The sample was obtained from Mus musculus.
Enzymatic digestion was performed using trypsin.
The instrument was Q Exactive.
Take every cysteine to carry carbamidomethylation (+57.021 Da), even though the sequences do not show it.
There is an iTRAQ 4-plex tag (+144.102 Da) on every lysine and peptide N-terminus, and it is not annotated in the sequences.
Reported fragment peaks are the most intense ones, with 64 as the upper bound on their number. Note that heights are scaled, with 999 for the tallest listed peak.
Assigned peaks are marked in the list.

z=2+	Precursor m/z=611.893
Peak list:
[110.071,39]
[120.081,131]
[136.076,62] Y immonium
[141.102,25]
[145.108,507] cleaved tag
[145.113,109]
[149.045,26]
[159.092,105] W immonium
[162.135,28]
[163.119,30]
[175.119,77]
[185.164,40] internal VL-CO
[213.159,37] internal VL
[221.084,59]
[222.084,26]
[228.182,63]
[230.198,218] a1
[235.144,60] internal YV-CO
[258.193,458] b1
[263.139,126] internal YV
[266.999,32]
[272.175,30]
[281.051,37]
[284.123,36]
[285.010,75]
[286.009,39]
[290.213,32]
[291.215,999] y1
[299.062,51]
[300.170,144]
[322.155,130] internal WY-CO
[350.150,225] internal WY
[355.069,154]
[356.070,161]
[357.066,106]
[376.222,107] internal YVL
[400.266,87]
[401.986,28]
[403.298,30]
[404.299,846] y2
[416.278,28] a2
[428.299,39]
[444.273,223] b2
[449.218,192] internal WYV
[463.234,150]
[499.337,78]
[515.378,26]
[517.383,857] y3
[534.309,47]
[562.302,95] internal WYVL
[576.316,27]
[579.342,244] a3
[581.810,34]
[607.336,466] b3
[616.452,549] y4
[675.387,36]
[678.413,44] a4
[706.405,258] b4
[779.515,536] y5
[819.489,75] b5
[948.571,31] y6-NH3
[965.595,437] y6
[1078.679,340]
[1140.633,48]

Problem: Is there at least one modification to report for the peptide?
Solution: No reportable modification.

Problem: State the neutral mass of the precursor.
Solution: 1221.771 Da, i.e. (m/z − 1.00728) × 2.

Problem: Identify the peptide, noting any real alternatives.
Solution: LWYVLLK [0.99]

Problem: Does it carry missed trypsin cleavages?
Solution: The peptide contains none.

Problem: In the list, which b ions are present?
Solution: b1, b2, b3, b4 and b5.

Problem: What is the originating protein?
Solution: Large ribosomal subunit protein uL29m (Mrpl47, Q8K2Y7), residues 103 to 109.

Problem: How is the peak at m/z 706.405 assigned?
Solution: m/z 706.405 = b4; the first 4 residues (LWYV), charge 1+.